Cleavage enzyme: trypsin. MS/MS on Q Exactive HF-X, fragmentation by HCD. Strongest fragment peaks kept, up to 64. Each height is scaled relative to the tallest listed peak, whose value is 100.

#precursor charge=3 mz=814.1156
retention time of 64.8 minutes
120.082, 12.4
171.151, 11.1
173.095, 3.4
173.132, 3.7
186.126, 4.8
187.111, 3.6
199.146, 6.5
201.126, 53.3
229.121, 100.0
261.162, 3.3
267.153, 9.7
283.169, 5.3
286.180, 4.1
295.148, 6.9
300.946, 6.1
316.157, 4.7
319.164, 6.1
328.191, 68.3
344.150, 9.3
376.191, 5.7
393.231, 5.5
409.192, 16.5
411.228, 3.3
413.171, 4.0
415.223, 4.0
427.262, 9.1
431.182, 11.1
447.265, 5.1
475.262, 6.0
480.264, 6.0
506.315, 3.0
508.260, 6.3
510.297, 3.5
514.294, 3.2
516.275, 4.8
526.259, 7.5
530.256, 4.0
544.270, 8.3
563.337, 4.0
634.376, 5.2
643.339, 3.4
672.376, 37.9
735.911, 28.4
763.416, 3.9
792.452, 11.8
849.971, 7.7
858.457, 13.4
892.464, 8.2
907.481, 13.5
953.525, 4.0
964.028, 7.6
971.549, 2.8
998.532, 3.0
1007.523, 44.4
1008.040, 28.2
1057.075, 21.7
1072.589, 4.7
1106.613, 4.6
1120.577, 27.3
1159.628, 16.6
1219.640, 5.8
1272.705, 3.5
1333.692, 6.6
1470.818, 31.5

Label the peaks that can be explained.
319.164,y3
447.265,y4
672.376,y6
858.457,y7
971.549,y8
1072.589,y9
1159.628,y10
1272.705,y11
1470.818,y13
735.911,y13²⁺
792.452,y14²⁺
849.971,y15²⁺
907.481,y16²⁺
964.028,y17²⁺
1057.075,y19²⁺
1106.613,y20²⁺
229.121,b2
328.191,b3
427.262,b4
514.294,b5
953.525,y8-H2O
998.532,y18-H2O²⁺
201.126,a2
171.151,int. VV-CO
186.126,int. KG
187.111,int. VS
199.146,int. VV
286.180,int. VVS
316.157,int. SLD
344.150,int. LDD
415.223,int. VSLD
431.182,int. SLDD

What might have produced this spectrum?
DLVVSLDDLPTISTLWPQKGDK
ID confidence: 0.99
Probably mixed in: FFNVLDEEAGLAFR, 2+, precursor 814.42. Ions: b2 295.148, y3 393.231, b3 409.192, y4 506.315, b4 508.260, y5 563.337, y6 634.376, y7 763.416, y8 892.464, y10 1120.577, y11 1219.640, y12 1333.692